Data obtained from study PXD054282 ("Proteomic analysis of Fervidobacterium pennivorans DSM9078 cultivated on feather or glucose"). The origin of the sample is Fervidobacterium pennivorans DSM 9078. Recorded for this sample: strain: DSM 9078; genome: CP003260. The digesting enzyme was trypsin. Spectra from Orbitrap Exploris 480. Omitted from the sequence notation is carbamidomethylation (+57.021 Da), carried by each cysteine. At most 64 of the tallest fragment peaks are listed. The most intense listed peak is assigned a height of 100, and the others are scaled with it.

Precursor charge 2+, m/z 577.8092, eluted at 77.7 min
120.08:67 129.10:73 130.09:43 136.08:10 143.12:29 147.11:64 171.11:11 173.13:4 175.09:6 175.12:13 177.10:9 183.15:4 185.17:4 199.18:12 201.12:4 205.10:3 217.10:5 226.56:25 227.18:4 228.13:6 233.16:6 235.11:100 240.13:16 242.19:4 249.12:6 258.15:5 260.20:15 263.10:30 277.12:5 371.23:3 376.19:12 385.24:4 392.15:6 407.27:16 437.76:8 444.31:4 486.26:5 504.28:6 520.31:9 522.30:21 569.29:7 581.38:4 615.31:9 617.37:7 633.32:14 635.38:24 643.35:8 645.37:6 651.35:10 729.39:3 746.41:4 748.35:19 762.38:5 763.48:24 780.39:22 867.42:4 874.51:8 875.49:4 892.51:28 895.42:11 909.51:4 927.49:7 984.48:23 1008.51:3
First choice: DFEKLDFLK (99%)
Mods: none
Elemental formula: C55H83N11O16
Precursor error: +1.7 ppm
Intensity explained: 71%
Bonds covered: 7 of 8
From protein: PLP-dependent enzyme possibly involved in cell wall biogenesis (Ferpe_0596, H9UB33)
Organism: Fervidobacterium pennivorans
Measured neutral mass: 1153.604 Da
Specificity: one end was not made by the enzyme
Assignments: 147.11 (y1); 260.20 (y2); 407.27 (y3); 522.30 (y4); 635.38 (y5); 763.48 (y6); 892.51 (y7); 263.10 (b2); 392.15 (b3); 633.32 (b5); 748.35 (b6); 895.42 (b7); 1008.51 (b8); 129.10 (y1-H2O); 130.09 (y1-NH3); 242.19 (y2-H2O); 504.28 (y4-H2O); 617.37 (y5-H2O); 874.51 (y7-H2O); 875.49 (y7-NH3); 437.76 (y7-H2O 2+); 615.31 (b5-H2O); 235.11 (a2); 867.42 (a7); 569.29 (precursor-NH3 2+); 240.13 (int EK-H2O); 249.12 (int FE-CO); 258.15 (int EK); 277.12 (int FE); 371.23 (int EKL); 376.19 (int LDF); 486.26 (int EKLD); 120.08 (Imm-F)